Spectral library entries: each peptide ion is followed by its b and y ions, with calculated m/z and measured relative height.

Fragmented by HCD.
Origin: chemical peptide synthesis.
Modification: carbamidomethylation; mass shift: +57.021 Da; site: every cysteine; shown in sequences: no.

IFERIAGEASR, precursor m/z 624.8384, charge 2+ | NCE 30
-----
'175.119': 100 y1
'333.188': 100 y3
'430.241': 100 y8 2+
'590.289': 50 y6
'916.489': 100 b8
-----

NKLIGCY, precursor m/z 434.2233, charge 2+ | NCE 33
-----
'182.081': 100 y1
'243.145': 48 b2
'342.112': 32 y2
'356.229': 71 b3
'399.133': 11 y3
'469.313': 41 b4
'512.217': 3 y4
'526.335': 27 b5
'686.365': 15 b6
'753.396': 5 y6
-----

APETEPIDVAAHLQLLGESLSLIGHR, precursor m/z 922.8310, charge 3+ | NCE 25
-----
'169.097': 5 b2
'298.140': 9 b3
'369.199': 9 y3
'399.187': 9 b4
'528.230': 45 b5
'682.399': 9 y6
'736.873': 5 b14 2+
'793.415': 9 b15 2+
'849.957': 9 b16 2+
'882.516': 5 y8
'908.015': 5 y17 2+
'942.989': 5 b18 2+
'957.550': 5 y18 2+
'1015.063': 5 y19 2+
'1068.580': 14 y10
'1120.131': 100 y21 2+
'1181.664': 5 y11
'1184.653': 14 y22 2+
'1235.177': 18 y23 2+
'1299.698': 9 y24 2+
-----

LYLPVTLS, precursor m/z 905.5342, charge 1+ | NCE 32
-----
'219.134': 3 y2
'277.155': 71 b2
'320.182': 18 y3
'390.239': 21 b3
'487.292': 8 b4
'516.303': 100 y5
'586.360': 6 b5
'629.387': 14 y6
'687.408': 14 b6
-----

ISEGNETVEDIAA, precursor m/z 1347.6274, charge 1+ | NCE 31
-----
'201.123': 26 b2
'330.166': 18 b3
'501.230': 41 b5
'630.273': 84 b6
'731.321': 39 b7
'830.389': 46 b8
'959.432': 22 b9
'1074.459': 100 b10
-----

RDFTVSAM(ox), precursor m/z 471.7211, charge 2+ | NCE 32
-----
'166.053': 100 y1
'237.090': 25 y2
'272.135': 4 b2
'324.122': 7 y3
'419.204': 3 b3
'520.251': 18 b4
'619.320': 22 b5
'671.307': 2 y6
'706.352': 31 b6
'777.389': 24 b7
-----

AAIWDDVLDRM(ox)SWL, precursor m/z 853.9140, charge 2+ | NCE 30
-----
'143.081': 14 b2
'256.166': 76 b3
'318.181': 31 y2
'442.245': 36 b4
'557.272': 8 b5
'578.293': 6 b10 2+
'672.299': 15 b6
'695.327': 10 b12 2+
'708.350': 31 y5
'726.335': 17 y11 2+
'771.367': 14 b7
'823.377': 66 y6
'936.461': 89 y7
'1035.529': 40 y8
'1150.556': 59 y9
'1265.583': 100 y10
'1302.615': 11 b11
'1389.647': 33 b12
'1451.662': 64 y11
-----

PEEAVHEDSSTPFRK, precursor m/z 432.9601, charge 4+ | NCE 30
-----
'147.113': 5 y1
'227.103': 14 b2
'274.171': 44 y4 2+
'303.214': 2 y2
'324.695': 3 y5 2+
'332.158': 5 b6 2+
'356.145': 5 b3
'368.211': 1 y6 2+
'396.680': 6 b7 2+
'411.727': 2 y7 2+
'427.182': 9 b4
'450.282': 23 y3
'454.193': 20 b8 2+
'497.709': 18 b9 2+
'526.251': 6 b5
'541.225': 7 b10 2+
'547.335': 100 y4
'602.291': 7 y10 2+
'648.383': 6 y5
'663.310': 4 b6
'687.344': 2 y12 2+
'735.415': 4 y6
'994.411': 1 b9
-----

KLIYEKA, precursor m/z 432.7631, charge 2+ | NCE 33
-----
'218.150': 100 y2
'242.186': 23 b2
'347.193': 45 y3
'355.270': 18 b3
'510.256': 64 y4
'518.334': 14 b4
'623.340': 68 y5
'647.376': 18 b5
'736.424': 45 y6
-----

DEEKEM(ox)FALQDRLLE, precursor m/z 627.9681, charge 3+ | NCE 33
-----
'148.060': 43 y1
'245.077': 36 b2
'261.145': 13 y2
'374.119': 7 b3
'389.650': 24 b6 2+
'443.753': 3 y7 2+
'463.184': 13 b7 2+
'498.703': 7 b8 2+
'502.214': 4 b4
'530.330': 18 y4
'631.257': 14 b5
'645.357': 52 y5
'754.838': 22 b12 2+
'773.415': 100 y6
'778.292': 46 b6
'811.380': 11 b13 2+
'819.414': 9 y13 2+
'867.922': 2 b14 2+
'886.499': 99 y7
'925.361': 25 b7
'957.536': 19 y8
'996.398': 17 b8
'1104.605': 6 y9
'1109.482': 2 b9
-----

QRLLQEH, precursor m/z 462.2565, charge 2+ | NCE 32
-----
'156.077': 100 y1
'285.119': 11 y2
'285.167': 8 b2
'320.200': 1 b5 2+
'384.722': 2 b6 2+
'398.251': 5 b3
'413.178': 2 y3
'511.335': 20 b4
'526.262': 4 y4
'639.394': 31 b5
'768.436': 59 b6
-----

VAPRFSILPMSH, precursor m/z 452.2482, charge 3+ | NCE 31
-----
'156.077': 100 y1
'171.113': 30 b2
'236.105': 25 y4 2+
'243.109': 74 y2
'292.647': 2 y5 2+
'329.687': 2 b6 2+
'374.149': 17 y3
'471.202': 93 y4
'571.335': 3 b5
'584.286': 13 y5
'592.816': 67 y10 2+
'628.334': 16 y11 2+
'658.367': 20 b6
'771.451': 46 b7
'884.535': 5 b8
'931.471': 1 y8
-----

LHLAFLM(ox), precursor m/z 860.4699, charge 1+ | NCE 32
-----
'166.053': 22 y1
'251.150': 99 b2
'279.137': 33 y2
'364.234': 100 b3
'426.206': 9 y3
'435.271': 50 b4
'497.243': 7 y4
'582.340': 56 b5
'610.327': 8 y5
'695.424': 28 b6
'747.386': 8 y6
-----

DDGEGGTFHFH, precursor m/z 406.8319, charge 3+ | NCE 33
-----
'156.077': 100 y1
'220.606': 3 y3 2+
'231.061': 11 b2
'288.083': 2 b3
'294.140': 5 y4 2+
'303.145': 16 y2
'344.664': 6 y5 2+
'373.174': 7 y6 2+
'401.685': 12 y7 2+
'440.204': 12 y3
'587.273': 6 y4
'688.320': 1 y5
'745.342': 2 y6
'802.363': 7 y7
-----